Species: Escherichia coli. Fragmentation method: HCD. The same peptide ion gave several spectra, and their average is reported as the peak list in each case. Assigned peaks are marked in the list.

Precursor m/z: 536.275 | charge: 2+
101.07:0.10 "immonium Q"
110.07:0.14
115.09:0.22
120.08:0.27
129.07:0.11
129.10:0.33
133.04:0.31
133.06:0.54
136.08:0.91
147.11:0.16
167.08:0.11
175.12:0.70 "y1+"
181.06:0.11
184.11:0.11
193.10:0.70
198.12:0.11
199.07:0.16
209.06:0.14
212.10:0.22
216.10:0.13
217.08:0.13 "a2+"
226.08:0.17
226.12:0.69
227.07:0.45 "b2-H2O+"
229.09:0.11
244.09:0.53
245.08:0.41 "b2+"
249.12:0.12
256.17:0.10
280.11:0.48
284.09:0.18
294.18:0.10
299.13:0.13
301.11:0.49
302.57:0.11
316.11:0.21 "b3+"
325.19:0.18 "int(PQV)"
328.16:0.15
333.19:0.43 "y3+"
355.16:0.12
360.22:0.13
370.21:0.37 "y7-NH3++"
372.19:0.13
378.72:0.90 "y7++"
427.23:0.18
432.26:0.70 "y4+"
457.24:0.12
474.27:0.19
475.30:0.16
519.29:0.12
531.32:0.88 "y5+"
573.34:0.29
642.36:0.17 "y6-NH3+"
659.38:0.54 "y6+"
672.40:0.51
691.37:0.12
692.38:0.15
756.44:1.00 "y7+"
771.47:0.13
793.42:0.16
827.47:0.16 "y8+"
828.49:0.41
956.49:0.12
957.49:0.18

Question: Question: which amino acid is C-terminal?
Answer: That is arginine (R).

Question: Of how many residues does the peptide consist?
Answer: Residue count: 10.

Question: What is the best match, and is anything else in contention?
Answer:
1) EDAPQVVSAR (prob. 99%)

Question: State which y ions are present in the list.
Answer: y1, y3, y4, y5, y6, y7 and y8.